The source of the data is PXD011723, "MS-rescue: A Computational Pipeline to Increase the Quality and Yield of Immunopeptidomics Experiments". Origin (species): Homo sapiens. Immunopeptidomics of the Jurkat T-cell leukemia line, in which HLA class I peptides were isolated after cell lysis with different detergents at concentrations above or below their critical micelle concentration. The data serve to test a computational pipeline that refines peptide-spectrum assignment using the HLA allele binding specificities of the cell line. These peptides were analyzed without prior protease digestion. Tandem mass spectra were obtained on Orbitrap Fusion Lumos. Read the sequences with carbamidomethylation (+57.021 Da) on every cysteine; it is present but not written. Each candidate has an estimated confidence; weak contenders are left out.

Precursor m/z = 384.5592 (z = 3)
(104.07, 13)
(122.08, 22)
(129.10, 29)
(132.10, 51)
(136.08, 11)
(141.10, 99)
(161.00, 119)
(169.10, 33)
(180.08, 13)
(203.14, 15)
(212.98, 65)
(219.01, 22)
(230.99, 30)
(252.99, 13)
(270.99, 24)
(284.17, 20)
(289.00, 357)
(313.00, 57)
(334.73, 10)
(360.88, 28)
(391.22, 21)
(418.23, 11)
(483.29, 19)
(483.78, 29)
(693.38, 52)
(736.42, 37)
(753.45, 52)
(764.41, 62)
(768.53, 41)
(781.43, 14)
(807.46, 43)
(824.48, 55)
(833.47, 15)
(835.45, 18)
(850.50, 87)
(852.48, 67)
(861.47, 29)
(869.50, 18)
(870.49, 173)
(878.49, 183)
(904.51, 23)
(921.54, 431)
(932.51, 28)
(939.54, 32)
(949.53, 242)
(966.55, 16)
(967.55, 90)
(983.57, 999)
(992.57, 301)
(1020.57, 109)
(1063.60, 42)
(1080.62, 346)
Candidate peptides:
#1 APPTRRAQAAL (99%)
Mods: none; Chemical formula: C49H86N18O14; Precursor mass error: -1.1 ppm; Intensity explained: 66%; Protein match: Putative uncharacterized protein LINC02693 (LINC02693, A8MQB3); Taxon: Homo sapiens; Residues whose order the peaks leave open: P3-Q8
Ions assigned:
y1	132.10
a2	141.10
b2	169.10
y2	203.14
y10³⁺	360.88
y9-H2O²⁺	483.29
y9-NH3²⁺	483.78
a8	850.50
b8-NH3	861.47
y8-NH3	869.50
b8	878.49
a9	921.54
b9-NH3	932.51
b9	949.53
y9-NH3	966.55
y9	983.57
a10	992.57
b10	1020.57
y10-NH3	1063.60
y10	1080.62